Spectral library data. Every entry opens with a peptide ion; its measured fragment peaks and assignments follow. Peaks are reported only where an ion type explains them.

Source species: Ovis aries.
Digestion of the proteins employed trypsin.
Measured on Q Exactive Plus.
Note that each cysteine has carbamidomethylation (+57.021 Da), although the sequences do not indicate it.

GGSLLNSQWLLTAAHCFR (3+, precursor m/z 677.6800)
1. 159.091	206 "W immonium"
2. 173.129	131 "int. SL-CO"
3. 174.087	69 "a3"
4. 175.119	130 "y1"
5. 183.113	80 "int. SL-H2O"
6. 184.072	157 "b3-H2O"
7. 199.181	115 "int. LL-CO"
8. 200.139	108 "int. LN-CO"
9. 201.123	71 "int. SL"
10. 202.082	298 "b3"
11. 216.098	152 "int. SQ"
12. 227.175	50 "int. LL"
13. 228.134	166 "int. LN"
14. 272.175	78 "int. WL-CO"
15. 287.172	192 "a4"
16. 297.156	277 "b4-H2O"
17. 300.171	51 "int. WL"
18. 312.129	79 "int. NSQ-H2O"
19. 315.169	159 "b4"
20. 322.188	57 "y2"
21. 330.140	174 "int. NSQ"
22. 402.177	105 "int. SQW"
23. 410.237	55 "b5-H2O"
24. 482.219	183 "y3"
25. 516.219	136 "int. NSQW"
26. 619.276	333 "y4"
27. 629.308	88 "y10-NH3++"
28. 637.823	51 "y10++"
29. 638.330	68 "y10++ iso1"
30. 690.312	341 "y5"
31. 761.351	448 "y6"
32. 802.388	56 "y13++"
33. 845.368	71 "y7-NH3"
34. 862.397	999 "y7"
35. 957.471	63 "y8-H2O"
36. 958.457	66 "y8-NH3"
37. 975.482	938 "y8"
38. 1088.566	675 "y9"
39. 1274.645	421 "y10"
40. 1402.701	51 "y11"
Match confidence: 99%

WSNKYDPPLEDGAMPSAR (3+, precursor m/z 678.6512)
1. 158.093	85 "y1-NH3"
2. 159.091	579 "W immonium"
3. 175.119	361 "y1"
4. 183.149	215 "int. PL-CO"
5. 211.144	133 "int. PL"
6. 244.092	91 "int. DGA"
7. 274.119	66 "b2"
8. 333.187	63 "y3"
9. 413.214	266 "y4-NH3"
10. 430.241	978 "y4"
11. 437.688	101 "b7-NH3++"
12. 446.204	85 "b7++"
13. 486.219	74 "b8-NH3++"
14. 494.729	85 "b8++"
15. 521.237	83 "int. NKYD"
16. 552.267	189 "int. PPLED"
17. 561.280	396 "y5"
18. 620.805	190 "y12++"
19. 632.320	213 "y6"
20. 662.300	79 "b5-NH3"
21. 689.339	999 "y7"
22. 776.337	154 "b6-H2O"
23. 777.323	249 "b6-NH3"
24. 794.346	449 "b6"
25. 804.366	814 "y8"
26. 874.375	66 "b7-NH3"
27. 891.398	260 "b7"
28. 915.398	170 "y9-H2O"
29. 933.405	681 "y9"
30. 1046.490	269 "y10"
31. 1101.533	120 "b9"
32. 1143.551	171 "y11"
33. 1240.593	154 "y12"
Match confidence: 99%

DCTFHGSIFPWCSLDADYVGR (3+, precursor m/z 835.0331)
1. 173.128	106 "int. SI-CO"
2. 175.119	118 "y1"
3. 201.123	68 "int. SI"
4. 232.140	151 "y2"
5. 240.134	72 "int. GSI-H2O"
6. 248.069	78 "a2"
7. 256.144	370 "int. PW-CO"
8. 258.145	68 "int. GSI"
9. 284.139	454 "int. PW"
10. 302.098	54 "int. DAD"
11. 331.208	79 "y3"
12. 444.169	141 "int. PWC"
13. 477.246	94 "y4-NH3"
14. 494.272	642 "y4"
15. 592.271	59 "y5-NH3"
16. 609.301	217 "y5"
17. 633.242	124 "a5"
18. 661.235	172 "b5"
19. 680.336	695 "y6"
20. 718.259	157 "b6"
21. 719.821	48 "y12++"
22. 759.311	75 "int. PWCSLD"
23. 787.282	197 "b7-H2O"
24. 795.362	930 "y7"
25. 805.291	451 "b7"
26. 890.379	138 "a8"
27. 900.365	405 "b8-H2O"
28. 908.447	343 "y8"
29. 918.376	512 "b8"
30. 977.467	70 "y9-H2O"
31. 995.479	973 "y9"
32. 1037.449	185 "a9"
33. 1047.436	132 "b9-H2O"
34. 1065.444	999 "b9"
35. 1137.496	60 "y10-H2O"
36. 1138.487	114 "y10-NH3"
37. 1155.510	800 "y10"
38. 1320.583	68 "a11"
39. 1341.587	224 "y11"
40. 1348.585	79 "b11"
41. 1438.642	197 "y12"
Match confidence: 99%

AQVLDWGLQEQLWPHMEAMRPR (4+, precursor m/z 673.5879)
1. 200.103	999 "b2"
2. 272.171	165 "y2"
3. 299.172	354 "b3"
4. 359.135	213 "int. DWG"
5. 472.219	130 "int. LDWG"
6. 514.249	152 "y8++"
7. 562.775	699 "y9++"
8. 655.817	274 "y10++"
9. 712.355	172 "y11++"
10. 713.354	189 "b6"
11. 767.874	119 "y12-NH3++"
12. 776.389	186 "y12++"
13. 840.904	230 "y13++"
14. 841.409	260 "y13++ iso1"
15. 896.425	164 "y14-NH3++"
16. 896.920	202 "y14-NH3++ iso1"
17. 904.933	265 "y14++"
18. 961.480	97 "y15++"
19. 981.472	112 "y16-NH3++"
20. 989.990	357 "y16++"
21. 990.492	489 "y16++ iso1"
22. 1010.466	98 "y8-NH3"
23. 1083.014	120 "y17++"
24. 1107.516	227 "y9-NH3"
25. 1124.549	240 "y9"
26. 1140.541	190 "y18++"
Match confidence: 99%

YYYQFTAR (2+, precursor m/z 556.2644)
1. 84.045	77 "Q-NH3 immonium"
2. 101.071	84 "Q immonium"
3. 120.081	160 "F immonium"
4. 136.076	999 "Y immonium"
5. 175.119	113 "y1"
6. 292.129	79 "int. YQ"
7. 299.139	364 "a2"
8. 327.133	55 "b2"
9. 347.203	37 "y3"
10. 477.248	25 "y4-NH3"
11. 494.272	155 "y4"
12. 605.304	47 "y5-NH3"
13. 622.329	136 "y5"
14. 785.393	303 "y6"
15. 948.455	66 "y7"
Match confidence: 99%